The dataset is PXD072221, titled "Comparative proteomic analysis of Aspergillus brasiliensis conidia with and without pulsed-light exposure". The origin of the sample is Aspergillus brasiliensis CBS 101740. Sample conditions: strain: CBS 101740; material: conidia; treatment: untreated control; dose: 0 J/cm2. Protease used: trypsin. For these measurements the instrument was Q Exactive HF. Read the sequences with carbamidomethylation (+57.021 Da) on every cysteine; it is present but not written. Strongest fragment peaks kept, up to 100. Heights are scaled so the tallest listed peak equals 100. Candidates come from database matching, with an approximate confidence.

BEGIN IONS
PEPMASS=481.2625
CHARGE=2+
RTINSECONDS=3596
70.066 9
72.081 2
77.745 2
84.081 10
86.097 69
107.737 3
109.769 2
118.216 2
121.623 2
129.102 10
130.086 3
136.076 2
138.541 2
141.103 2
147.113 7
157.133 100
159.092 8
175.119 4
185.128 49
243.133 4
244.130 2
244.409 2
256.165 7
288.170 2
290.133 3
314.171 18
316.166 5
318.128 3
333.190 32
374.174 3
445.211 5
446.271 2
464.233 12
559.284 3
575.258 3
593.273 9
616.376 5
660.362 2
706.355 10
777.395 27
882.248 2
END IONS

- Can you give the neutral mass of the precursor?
  It comes to 960.510 Da, via (m/z − 1.00728) × 2.

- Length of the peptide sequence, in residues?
  The peptide has 8 residues.

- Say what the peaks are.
  y1 +K at 147.113, y2 +W at 333.190, y3 +M at 464.233, y4 +E at 593.273, y5 +L at 706.355, y6 +A at 777.395, b2 +AL at 185.128, b3 +A at 256.165, y1-18 at 129.102, y1-17 at 130.086, y2-17 at 316.166, y4-18 at 575.258, a2 at 157.133, int(LE) at 243.133, int(MW-28) at 290.133, int(ALE) at 314.171, int(MW) at 318.128, int(LEM) at 374.174, int(ALEM) at 445.211, Imm-K-17 at 84.081, Imm-L/I at 86.097, Imm-W at 159.092

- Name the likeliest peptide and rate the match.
  ALALEMWK (confidence 0.99)